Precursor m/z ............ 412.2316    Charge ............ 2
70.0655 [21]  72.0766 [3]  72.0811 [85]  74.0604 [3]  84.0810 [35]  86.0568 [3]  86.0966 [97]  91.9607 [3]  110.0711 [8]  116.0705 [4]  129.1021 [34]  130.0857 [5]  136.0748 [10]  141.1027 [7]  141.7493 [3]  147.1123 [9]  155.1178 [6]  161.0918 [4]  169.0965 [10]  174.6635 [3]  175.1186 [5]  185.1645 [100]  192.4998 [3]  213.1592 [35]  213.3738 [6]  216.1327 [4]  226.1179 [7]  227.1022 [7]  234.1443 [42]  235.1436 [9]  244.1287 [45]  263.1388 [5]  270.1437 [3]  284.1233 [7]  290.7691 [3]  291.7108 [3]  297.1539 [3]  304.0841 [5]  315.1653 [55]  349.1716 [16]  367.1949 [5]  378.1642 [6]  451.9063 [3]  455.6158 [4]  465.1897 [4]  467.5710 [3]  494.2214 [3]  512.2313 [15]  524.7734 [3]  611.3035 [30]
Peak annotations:
  147.1123 y1
  234.1443 y2
  349.1716 y3
  512.2313 y4
  611.3035 y5
  213.1592 b2
  129.1021 y1-H2O
  130.0857 y1-NH3
  216.1327 y2-H2O
  494.2214 y4-H2O
  185.1645 a2
  235.1436 internal VY-CO
  263.1388 internal VY
  378.1642 internal VYD
  72.0811 immonium V
  84.0810 immonium K-NH3
  86.0966 immonium L/I
  136.0748 immonium Y
Potential peptides:
1. VIVYDSK | very strong
Formula: C38H62N8O12
Explained intensity: 68%
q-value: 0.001
Neutral mass: 822.449 Da

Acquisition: The biological material was derived from Maribacter sp. MAR_2009_72. Conditions of this sample: strain: MAR_2009_72 (DSM 29384); material: cells; medium: HaHa_100V with 0.3 g/L casamino acids; treatment: galactose; dose: 2 g/L; time: harvest at OD600 0.25. The proteins had been digested by trypsin. Recorded with HCD fragmentation (instrument: Q Exactive HF).